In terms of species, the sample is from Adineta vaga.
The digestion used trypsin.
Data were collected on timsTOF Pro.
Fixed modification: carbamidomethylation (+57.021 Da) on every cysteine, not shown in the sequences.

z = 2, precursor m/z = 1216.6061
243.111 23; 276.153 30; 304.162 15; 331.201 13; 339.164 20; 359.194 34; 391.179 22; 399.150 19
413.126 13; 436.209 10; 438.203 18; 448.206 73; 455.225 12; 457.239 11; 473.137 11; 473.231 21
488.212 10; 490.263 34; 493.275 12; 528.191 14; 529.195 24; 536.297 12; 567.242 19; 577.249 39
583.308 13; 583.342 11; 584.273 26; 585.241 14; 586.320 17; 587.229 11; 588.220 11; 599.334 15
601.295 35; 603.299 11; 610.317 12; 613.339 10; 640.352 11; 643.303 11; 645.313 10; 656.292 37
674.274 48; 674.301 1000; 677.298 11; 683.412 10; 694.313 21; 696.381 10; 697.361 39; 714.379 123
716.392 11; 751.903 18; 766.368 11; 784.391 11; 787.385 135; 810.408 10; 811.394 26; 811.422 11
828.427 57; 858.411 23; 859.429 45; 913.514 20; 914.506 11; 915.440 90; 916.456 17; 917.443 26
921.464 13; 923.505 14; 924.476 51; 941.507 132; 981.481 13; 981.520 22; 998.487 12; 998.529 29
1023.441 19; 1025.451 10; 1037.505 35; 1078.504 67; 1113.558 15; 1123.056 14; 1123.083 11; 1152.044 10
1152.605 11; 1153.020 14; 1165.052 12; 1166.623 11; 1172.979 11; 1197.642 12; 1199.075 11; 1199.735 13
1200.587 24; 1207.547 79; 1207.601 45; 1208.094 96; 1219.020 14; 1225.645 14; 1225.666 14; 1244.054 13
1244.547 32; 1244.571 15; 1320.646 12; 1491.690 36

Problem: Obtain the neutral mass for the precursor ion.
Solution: Using (m/z − 1.00728) × 2, the mass is 2431.198 Da.

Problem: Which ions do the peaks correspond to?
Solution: y2 +EK 276.153 | y3 +D 391.179 | y4 +G 448.206 | y5 +E 577.249 | y6 +P 674.301 | y7 +I 787.385 | y8 +A 858.411 | y9 +G 915.440 | y10 +Y 1078.504 | y11 +E 1207.547 | y12 +I 1320.646 | y14 +GN 1491.690 | y17^2 +INL 916.456 | y19^2 +NQ 1037.505 | b4 359.194 | b5 +N 473.231 | b6 +Q 601.295 | b7 +I 714.379 | b8 +N 828.427 | b9 +L 941.507 | b10 +G 998.529 | b12 +NI 1225.645 | y6-H2O 656.292 | y21-H2O^2 1113.558 | b5-H2O 455.225 | b6-NH3 584.273 | b7-H2O 696.381 | b7-NH3 697.361 | b8-H2O 810.408 | b8-NH3 811.394 | b9-H2O 923.505 | b9-NH3 924.476 | b10-NH3 981.481 | a9 913.514 | precursor-H2O^2 1207.601 | precursor-NH3^2 1208.094 | int NQ 243.111 | int PEGD 399.150 | int PEGDE 528.191

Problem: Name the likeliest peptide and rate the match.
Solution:
1) TSGINQINLGNIEYGAIPEGDEK, probability 0.99

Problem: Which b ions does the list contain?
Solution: b4, b5, b6, b7, b8, b9, b10 and b12.